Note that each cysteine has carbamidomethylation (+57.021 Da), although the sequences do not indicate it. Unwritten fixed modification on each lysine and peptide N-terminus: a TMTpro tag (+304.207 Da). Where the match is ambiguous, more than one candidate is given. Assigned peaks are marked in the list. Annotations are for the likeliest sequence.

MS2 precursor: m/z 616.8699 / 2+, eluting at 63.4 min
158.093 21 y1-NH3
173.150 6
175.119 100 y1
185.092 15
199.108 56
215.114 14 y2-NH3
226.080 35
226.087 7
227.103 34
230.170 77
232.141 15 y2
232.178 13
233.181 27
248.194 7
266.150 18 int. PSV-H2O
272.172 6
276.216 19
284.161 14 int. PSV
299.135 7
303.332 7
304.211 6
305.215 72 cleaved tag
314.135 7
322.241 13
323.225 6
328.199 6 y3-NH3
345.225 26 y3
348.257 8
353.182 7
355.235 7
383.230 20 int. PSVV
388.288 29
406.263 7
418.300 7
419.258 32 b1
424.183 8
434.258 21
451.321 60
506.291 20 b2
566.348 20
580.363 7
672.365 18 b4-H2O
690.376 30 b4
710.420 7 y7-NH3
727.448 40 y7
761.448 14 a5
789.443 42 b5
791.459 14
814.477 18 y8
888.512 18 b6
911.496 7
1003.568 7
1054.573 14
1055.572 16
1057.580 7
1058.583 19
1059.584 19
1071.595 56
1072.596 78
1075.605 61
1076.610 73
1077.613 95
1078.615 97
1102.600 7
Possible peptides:
1. NSPSVVIGR - 0.99
Calculated monoisotopic mass: 1231.7209 Da; Cleavages seen: 7 of 8; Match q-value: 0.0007; Species: Rattus norvegicus; Observed mass: 1231.725 Da

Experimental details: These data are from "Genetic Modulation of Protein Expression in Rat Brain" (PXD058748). The sample derives from Rattus norvegicus. Sample conditions: material: whole brain. Enzyme: trypsin. The peptide ions were fragmented by HCD; the mass spectrometer was Orbitrap Fusion.